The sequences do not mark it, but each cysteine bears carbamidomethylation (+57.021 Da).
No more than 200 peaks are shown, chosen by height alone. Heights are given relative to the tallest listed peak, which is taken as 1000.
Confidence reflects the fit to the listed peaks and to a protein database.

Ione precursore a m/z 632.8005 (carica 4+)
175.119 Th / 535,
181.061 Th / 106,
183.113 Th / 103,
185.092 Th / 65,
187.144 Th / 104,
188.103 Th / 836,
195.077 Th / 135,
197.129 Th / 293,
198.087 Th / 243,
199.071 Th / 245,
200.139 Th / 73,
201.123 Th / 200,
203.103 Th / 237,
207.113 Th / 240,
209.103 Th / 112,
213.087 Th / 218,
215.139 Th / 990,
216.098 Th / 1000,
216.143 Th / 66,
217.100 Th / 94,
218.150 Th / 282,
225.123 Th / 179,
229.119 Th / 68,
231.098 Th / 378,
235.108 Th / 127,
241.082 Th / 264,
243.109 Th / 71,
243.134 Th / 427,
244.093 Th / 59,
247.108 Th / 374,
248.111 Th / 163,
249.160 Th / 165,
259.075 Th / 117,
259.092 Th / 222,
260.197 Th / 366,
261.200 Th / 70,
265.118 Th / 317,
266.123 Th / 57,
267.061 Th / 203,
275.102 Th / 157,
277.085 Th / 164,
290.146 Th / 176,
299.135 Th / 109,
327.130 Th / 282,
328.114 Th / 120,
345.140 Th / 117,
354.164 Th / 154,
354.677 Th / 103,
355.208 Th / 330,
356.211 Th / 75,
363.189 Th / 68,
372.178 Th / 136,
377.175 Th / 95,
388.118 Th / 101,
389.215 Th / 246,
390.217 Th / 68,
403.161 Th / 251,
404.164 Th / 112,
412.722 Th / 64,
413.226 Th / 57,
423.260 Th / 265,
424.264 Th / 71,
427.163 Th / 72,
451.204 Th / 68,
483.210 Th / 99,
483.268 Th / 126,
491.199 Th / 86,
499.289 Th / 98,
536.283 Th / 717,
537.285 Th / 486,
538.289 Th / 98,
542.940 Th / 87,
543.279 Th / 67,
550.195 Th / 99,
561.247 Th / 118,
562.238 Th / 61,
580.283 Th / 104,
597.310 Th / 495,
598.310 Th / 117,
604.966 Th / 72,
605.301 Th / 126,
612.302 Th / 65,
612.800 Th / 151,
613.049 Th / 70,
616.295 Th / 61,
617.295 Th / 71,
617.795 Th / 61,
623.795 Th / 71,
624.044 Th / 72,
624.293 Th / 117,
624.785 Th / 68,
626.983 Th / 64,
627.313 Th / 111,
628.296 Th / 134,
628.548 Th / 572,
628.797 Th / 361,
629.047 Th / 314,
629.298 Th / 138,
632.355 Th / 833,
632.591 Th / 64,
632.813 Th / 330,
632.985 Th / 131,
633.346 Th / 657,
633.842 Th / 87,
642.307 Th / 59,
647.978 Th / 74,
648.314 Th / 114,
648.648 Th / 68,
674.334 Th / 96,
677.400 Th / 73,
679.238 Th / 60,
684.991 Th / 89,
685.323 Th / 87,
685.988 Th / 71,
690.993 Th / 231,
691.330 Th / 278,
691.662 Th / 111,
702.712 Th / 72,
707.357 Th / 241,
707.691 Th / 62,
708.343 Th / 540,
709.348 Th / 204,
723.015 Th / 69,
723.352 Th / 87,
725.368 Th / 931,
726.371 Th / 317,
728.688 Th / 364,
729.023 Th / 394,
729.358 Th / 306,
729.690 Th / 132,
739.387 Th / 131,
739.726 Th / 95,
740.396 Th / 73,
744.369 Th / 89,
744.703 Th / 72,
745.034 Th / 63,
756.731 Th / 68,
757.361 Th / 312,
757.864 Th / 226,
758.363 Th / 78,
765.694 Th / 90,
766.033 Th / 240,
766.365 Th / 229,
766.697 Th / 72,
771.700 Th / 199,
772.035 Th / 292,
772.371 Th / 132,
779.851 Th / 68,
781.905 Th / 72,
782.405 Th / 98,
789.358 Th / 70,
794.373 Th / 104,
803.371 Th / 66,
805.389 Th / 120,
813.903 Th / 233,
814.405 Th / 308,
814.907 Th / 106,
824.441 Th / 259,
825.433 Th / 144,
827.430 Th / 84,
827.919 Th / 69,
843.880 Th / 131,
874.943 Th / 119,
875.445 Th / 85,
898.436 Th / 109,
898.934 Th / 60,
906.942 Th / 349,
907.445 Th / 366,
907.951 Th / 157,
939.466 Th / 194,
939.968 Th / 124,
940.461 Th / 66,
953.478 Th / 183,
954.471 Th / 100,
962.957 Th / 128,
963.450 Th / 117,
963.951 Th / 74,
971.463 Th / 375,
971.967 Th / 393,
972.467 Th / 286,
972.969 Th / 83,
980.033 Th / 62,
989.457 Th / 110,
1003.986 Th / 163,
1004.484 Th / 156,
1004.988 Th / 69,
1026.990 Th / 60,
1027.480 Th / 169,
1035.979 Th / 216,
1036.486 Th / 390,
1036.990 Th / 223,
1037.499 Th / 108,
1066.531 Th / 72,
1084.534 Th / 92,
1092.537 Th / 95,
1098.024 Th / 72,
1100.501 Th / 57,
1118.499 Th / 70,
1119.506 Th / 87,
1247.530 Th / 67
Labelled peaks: 188.103 -> a2, 198.087 -> b2-H2O, 199.071 -> b2-NH3, 200.139 -> y2-H2O, 201.123 -> y2-NH3, 203.103 -> internal TE-CO, 209.103 -> internal HA, 213.087 -> internal TE-H2O, 215.139 -> internal EL-CO, 216.098 -> b2, 216.143 -> internal EL-CO M+1, 217.100 -> b2 M+1, 218.150 -> y2, 225.123 -> internal EL-H2O, 229.119 -> internal EV, 231.098 -> internal TE, 241.082 -> internal EE-H2O, 243.109 -> internal QN, 243.134 -> internal EL, 259.075 -> internal EM[Oxidation]-H2O, 259.092 -> internal EE, 266.123 -> internal QH, 277.085 -> internal EM[Oxidation], 327.130 -> b3-H2O, 328.114 -> b3-NH3, 345.140 -> b3, 354.164 -> internal ELE-H2O, 354.677 -> y6-NH3^2, 355.208 -> y3, 356.211 -> y3 M+1, 363.189 -> y6^2, 372.178 -> internal ELE, 412.722 -> y7^2, 413.226 -> y7^2 M+1, 451.204 -> internal NQHA, 483.268 -> y4, 542.940 -> y13^3, 543.279 -> y13^3 M+1, 561.247 -> internal RQEM[Oxidation], 580.283 -> y5-NH3, 597.310 -> y5, 598.310 -> y5 M+1, 604.966 -> y14^3, 605.301 -> y14^3 M+1, 628.296 -> parent-H2O^4, 628.548 -> parent-NH3^4, 628.797 -> parent-NH3^4 M+1, 629.047 -> parent-NH3^4 M+2, 629.298 -> parent-NH3^4 M+3, 647.978 -> y15^3, 648.314 -> y15^3 M+1, 648.648 -> y15^3 M+2, 690.993 -> y16^3, 691.330 -> y16^3 M+1, 691.662 -> y16^3 M+2, 708.343 -> y6-NH3, 709.348 -> y6-NH3 M+1, 725.368 -> y6, 726.371 -> y6 M+1, 728.688 -> y17^3, 729.023 -> y17^3 M+1, 729.358 -> y17^3 M+2, 729.690 -> y17^3 M+3, 757.361 -> y12^2, 757.864 -> y12^2 M+1, 758.363 -> y12^2 M+2, 771.700 -> y18^3, 772.035 -> y18^3 M+1, 772.371 -> y18^3 M+2, 779.851 -> b12-NH3^2, 781.905 -> y13-CH4SO^2, 782.405 -> y13-CH4SO^2 M+1, 805.389 -> y19^3, 813.903 -> y13^2, 814.405 -> y13^2 M+1, 814.907 -> y13^2 M+2, 824.441 -> y7, 843.880 -> b13-H2O^2, 874.943 -> y14-CH4SO^2, 875.445 -> y14-CH4SO^2 M+1, 898.436 -> y14-NH3^2, 898.934 -> y14-NH3^2 M+1, 906.942 -> y14^2, 907.445 -> y14^2 M+1, 907.951 -> y14^2 M+2, 939.466 -> y15-CH4SO^2, 939.968 -> y15-CH4SO^2 M+1, 940.461 -> y15-CH4SO^2 M+2, 953.478 -> y8, 962.957 -> y15-NH3^2, 963.450 -> y15-NH3^2 M+1, 963.951 -> y15-NH3^2 M+2, 971.463 -> y15^2, 971.967 -> y15^2 M+1, 972.467 -> y15^2 M+2, 972.969 -> y15^2 M+3, 1003.986 -> y16-CH4SO^2, 1004.484 -> y16-CH4SO^2 M+1, 1004.988 -> y16-CH4SO^2 M+2, 1026.990 -> y16-H2O^2, 1027.480 -> y16-NH3^2, 1035.979 -> y16^2, 1036.486 -> y16^2 M+1, 1036.990 -> y16^2 M+2, 1037.499 -> y16^2 M+3, 1092.537 -> y17^2
Putative peptide: NTELEEWLRQEM[Oxidation]EVQNQHAK [almost certain, 99%]
Mods: oxidation on M12 | Calculated monoisotopic mass: 2527.1762 Da | Precursor error: -1.3 ppm | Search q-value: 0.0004 | Species: Homo sapiens | Stretches of unproven order: R9-M12, A19-K20

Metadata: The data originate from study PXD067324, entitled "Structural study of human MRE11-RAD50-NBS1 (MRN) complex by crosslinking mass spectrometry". Origin (species): Homo sapiens. Crosslinking mass spectrometry of purified recombinant human MRE11-RAD50-NBS1 (MRN) complex bound to DNA in the presence of ATM, to support cryo-EM structural models of DNA end sensing. One crosslinked gel sample was injected twice with two stepped collision energy settings. Recorded for this sample: material: purified recombinant MRN complex with ATM and DNA; strain: Expi293F (expression host); treatment: BS3 crosslinking with 80 bp dsDNA, ATP and ATM; extract: in-gel trypsin digest. Proteins were proteolysed with trypsin. The instrument used was Orbitrap Exploris 480. Charge deconvolution was applied to those fragments whose charge was readable.